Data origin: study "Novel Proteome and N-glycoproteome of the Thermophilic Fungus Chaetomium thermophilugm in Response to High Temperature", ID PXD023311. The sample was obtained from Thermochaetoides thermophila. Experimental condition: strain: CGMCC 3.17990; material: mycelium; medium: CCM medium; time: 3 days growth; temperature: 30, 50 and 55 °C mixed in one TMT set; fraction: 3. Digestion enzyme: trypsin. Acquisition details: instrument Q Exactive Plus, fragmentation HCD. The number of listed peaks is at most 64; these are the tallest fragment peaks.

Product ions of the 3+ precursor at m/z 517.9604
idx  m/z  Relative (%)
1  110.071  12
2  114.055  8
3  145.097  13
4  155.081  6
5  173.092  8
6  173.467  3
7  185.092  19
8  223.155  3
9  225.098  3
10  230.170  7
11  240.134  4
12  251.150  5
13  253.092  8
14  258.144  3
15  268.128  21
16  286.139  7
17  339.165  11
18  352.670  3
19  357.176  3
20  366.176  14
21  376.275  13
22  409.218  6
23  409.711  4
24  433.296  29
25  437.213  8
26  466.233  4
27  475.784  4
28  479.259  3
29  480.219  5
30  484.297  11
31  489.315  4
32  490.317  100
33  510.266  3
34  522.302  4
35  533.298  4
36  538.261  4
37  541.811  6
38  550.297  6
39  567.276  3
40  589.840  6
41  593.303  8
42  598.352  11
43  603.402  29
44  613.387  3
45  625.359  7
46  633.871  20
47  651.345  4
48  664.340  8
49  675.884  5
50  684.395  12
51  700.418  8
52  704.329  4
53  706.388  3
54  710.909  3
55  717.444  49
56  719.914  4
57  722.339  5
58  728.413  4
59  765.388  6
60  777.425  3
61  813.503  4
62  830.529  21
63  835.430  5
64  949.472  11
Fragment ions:
mz,ion
490.32,y3
717.44,y5
433.30,y2
603.40,y4
830.53,y6
268.13,b3-H2O
633.87,y10²⁺
185.09,b2
366.18,internal-LDH
145.10,internal-AT-CO
376.28,y1
110.07,Imm-H
684.40,y11²⁺
484.30,y7²⁺
339.17,b4-H2O
598.35,y9²⁺
949.47,b9
173.09,internal-AT
253.09,internal-DH
437.21,internal-ALDH
114.06,b1
700.42,y5-NH3
286.14,b3
625.36,y10-NH3²⁺
230.17,cleaved tag
541.81,y8²⁺
155.08,internal-AT-H2O
409.22,b8-H2O²⁺
589.84,y9-NH3²⁺
835.43,b8
722.34,b7
251.15,internal-HL
480.22,internal-DHLN
675.88,y11-NH3²⁺
719.91,y12²⁺
466.23,b9-H2O²⁺
475.78,y7-NH3²⁺
813.50,y6-NH3
533.30,y8-NH3²⁺
704.33,b7-H2O
258.14,a3
357.18,b4
479.26,internal-LDHL
225.10,internal-DH-CO
567.28,b6-H2O
352.67,b7-H2O²⁺
223.16,internal-HL-CO
710.91,y12-H2O²⁺
Candidates, best first:
#1 [+42.0106]-AATALDHLNLGGK[+229.1629] (0.99)
Formula: C65[13C]4H115N18[15N]O21; Error: -1.7 ppm; Intensity explained: 89%; Species: Chaetomium thermophilum; Precursor neutral mass: 1550.859 Da; Order not fixed by the main ion series: none